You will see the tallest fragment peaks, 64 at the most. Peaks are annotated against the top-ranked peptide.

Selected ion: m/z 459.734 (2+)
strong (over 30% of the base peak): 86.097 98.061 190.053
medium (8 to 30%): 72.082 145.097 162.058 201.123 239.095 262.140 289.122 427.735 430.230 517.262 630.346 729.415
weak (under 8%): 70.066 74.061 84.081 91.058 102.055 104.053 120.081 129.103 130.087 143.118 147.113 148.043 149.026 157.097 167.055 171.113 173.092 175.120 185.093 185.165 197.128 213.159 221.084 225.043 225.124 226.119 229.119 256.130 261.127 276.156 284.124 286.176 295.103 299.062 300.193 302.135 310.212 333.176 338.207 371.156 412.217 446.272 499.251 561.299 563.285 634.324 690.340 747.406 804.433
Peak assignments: 147.113 y1+ +K, 262.140 y2+ +D, 333.176 y3+ +A, 430.230 y4+ +P, 517.262 y5+ +S, 630.346 y6+ +L, 729.415 y7+ +V, 190.053 b1+ +[+42.0106]-M[+15.9949], 289.122 b2+ +V, 129.103 y1-H2O+, 130.087 y1-NH3+, 412.217 y4-H2O+, 499.251 y5-H2O+, 225.124 b2-CH4SO+, 338.207 b3-CH4SO+, 162.058 a1+, 261.127 a2+, 427.735 prec-CH4SO++, 157.097 int SP-CO, 185.093 int SP, 185.165 int VL-CO, 201.123 int LS, 213.159 int VL, 256.130 int SPA, 284.124 int PAD, 300.193 int VLS, 371.156 int SPAD, 70.066 imm P, 72.082 imm V, 84.081 imm K-NH3, 86.097 imm L/I, 104.053 imm M
Proposed sequence: [+42.0106]-M[+15.9949]VLSPADK - 0.99
Theoretical neutral mass: 917.4528 Da | Matched intensity: 72% | Backbone bonds with an ion: 7 of 7 | Protein match: Hemoglobin subunit alpha (HBA1, P69905)

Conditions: The sample was taken from Homo sapiens. The digesting enzyme was trypsin. Fragmentation method: HCD.